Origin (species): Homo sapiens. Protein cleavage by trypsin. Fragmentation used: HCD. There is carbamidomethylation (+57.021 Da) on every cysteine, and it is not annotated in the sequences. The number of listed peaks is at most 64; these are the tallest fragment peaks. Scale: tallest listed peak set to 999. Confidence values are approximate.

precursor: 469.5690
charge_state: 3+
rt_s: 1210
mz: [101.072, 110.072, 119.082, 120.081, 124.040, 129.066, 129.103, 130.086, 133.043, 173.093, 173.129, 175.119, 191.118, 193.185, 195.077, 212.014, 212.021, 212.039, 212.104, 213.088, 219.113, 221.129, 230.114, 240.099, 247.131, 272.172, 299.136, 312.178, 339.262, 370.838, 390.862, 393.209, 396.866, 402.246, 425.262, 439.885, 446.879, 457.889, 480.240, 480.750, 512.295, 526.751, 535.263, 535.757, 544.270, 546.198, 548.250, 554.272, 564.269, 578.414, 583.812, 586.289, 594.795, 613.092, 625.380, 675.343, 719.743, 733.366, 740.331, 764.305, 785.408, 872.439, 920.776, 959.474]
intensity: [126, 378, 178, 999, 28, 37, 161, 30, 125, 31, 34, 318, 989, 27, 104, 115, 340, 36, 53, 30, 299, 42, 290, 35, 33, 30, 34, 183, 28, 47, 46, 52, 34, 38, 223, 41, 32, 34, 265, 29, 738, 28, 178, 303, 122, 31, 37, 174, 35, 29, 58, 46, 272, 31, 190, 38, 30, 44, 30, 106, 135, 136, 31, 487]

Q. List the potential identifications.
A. AFTQSSCLSIHR
Assignment confidence: 99%

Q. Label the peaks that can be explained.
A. 101.072 -> imm(Q), 110.072 -> imm(H), 120.081 -> imm(F), 133.043 -> imm(C(cam)), 175.119 -> y1, 191.118 -> a2, 212.104 -> int. TQ-H2O, 219.113 -> b2, 230.114 -> int. TQ, 312.178 -> y2, 393.209 -> y6²⁺, 396.866 -> y10³⁺, 425.262 -> y3, 480.240 -> y8²⁺, 512.295 -> y4, 535.263 -> y9-H2O²⁺, 535.757 -> y9-NH3²⁺, 544.270 -> y9²⁺, 594.795 -> y10²⁺, 625.380 -> y5, 764.305 -> b7-H2O, 785.408 -> y6, 872.439 -> y7, 959.474 -> y8